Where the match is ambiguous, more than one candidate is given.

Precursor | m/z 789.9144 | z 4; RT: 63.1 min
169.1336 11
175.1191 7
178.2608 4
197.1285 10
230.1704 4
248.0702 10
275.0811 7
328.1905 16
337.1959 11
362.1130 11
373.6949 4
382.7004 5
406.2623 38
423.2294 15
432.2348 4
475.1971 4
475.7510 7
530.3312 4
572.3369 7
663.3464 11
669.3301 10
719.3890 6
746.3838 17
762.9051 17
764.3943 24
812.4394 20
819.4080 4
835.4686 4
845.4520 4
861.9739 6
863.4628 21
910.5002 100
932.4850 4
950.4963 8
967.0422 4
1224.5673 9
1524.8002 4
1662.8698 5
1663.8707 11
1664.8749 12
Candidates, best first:
1. (+304.21)-TPC(+57.02)TVSC(+57.02)NIPVVSGK(+304.21)EC(+57.02)EEIIR | secure, 99%
Formula: C121[13C]14H228N32[15N]4O43S3
Precursor mass error: +0.3 ppm
Explained intensity: 76%
Protein: Fibrinogen beta chain (Fgb, Q8K0E8)
Protein positions: 215-236
Protein's organism: Mus musculus
Observed mass: 3155.628 Da
Order not shown by the fragments: P2-C3, C7-N8, G14-E16, C17-E18, E19-I21
Matched peaks:
169.1336 11 internal PV-CO
175.1191 7 y_1
178.2608 4 unknown
197.1285 10 internal PV
230.1704 4 unknown
248.0702 10 internal SC(+57.02)
275.0811 7 internal C(+57.02)N
328.1905 16 unknown
337.1959 11 unknown
362.1130 11 internal SC(+57.02)N
373.6949 4 unknown
382.7004 5 unknown
406.2623 38 b_1
423.2294 15 unknown
432.2348 4 unknown
475.1971 4 internal SC(+57.02)NI
475.7510 7 unknown
530.3312 4 y_4
572.3369 7 unknown
663.3464 11 b_3
669.3301 10 unknown
719.3890 6 y_9++
746.3838 17 b_4-H2O
762.9051 17 y_10++
764.3943 24 b_4
812.4394 20 y_11++
819.4080 4 y_6
835.4686 4 a_5
845.4520 4 b_5-H2O
861.9739 6 y_12++
863.4628 21 b_5
910.5002 100 y_13++
932.4850 4 b_6-H2O
950.4963 8 b_6
967.0422 4 y_14++
1224.5673 9 b_8
1524.8002 4 y_10
1662.8698 5 unknown
1663.8707 11 unknown
1664.8749 12 unknown

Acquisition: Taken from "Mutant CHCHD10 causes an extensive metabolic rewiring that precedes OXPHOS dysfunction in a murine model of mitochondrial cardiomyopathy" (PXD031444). This one is from Mus musculus. Experimental condition: material: heart. The enzyme used for digestion was trypsin. The peptide ions were fragmented by HCD; the mass spectrometer was Orbitrap Fusion Lumos.